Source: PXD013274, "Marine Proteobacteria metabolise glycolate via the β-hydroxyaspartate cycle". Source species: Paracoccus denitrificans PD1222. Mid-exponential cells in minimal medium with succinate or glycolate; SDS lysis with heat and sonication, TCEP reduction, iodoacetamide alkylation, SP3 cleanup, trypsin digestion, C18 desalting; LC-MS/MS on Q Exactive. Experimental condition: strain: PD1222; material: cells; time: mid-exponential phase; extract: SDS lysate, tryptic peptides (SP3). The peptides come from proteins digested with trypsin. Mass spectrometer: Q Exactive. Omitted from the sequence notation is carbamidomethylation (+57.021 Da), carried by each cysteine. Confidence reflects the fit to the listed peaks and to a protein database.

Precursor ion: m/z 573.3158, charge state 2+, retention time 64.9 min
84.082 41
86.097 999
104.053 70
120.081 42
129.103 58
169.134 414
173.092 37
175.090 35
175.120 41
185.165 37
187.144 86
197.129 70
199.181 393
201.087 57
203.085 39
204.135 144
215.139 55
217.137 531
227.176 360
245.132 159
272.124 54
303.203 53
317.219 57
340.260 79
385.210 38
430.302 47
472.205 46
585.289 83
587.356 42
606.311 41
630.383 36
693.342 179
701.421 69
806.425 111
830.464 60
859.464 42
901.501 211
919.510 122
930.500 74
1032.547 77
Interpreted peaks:
| m/z | ion |
|---|---|
| 204.135 | y2 |
| 317.219 | y3 |
| 430.302 | y4 |
| 630.383 | y6 |
| 701.421 | y7 |
| 830.464 | y8 |
| 901.501 | y9 |
| 1032.547 | y10 |
| 245.132 | b2 |
| 129.103 | y1-H2O |
| 217.137 | a2 |
| 173.092 | internal-AE-CO |
| 175.090 | internal-MA-CO |
| 201.087 | internal-AE |
| 203.085 | internal-MA |
| 272.124 | internal-AEA |
| 385.210 | internal-AAEL |
| 84.082 | imm K-NH3 |
| 86.097 | imm L/I |
| 104.053 | imm M |
Peptide call: IMAEAAELIGK, probability 99%
Chemical formula: C50H88N12O16S
Calculated mass: 1144.6162 Da
Bond coverage: 8 of 10
From protein: D-lyxose ketol-isomerase (Pden_4049, A1B9C1)
Residues: 9-19
Protein's organism: Paracoccus denitrificans
Observed mass: 1144.617 Da
Likely co-fragmented peptide: LLLISSSEVGK (2+), giving b2 227.176, y3 303.203, b3 340.260, y6 606.311, y7 693.342, y8 806.425, y9 919.510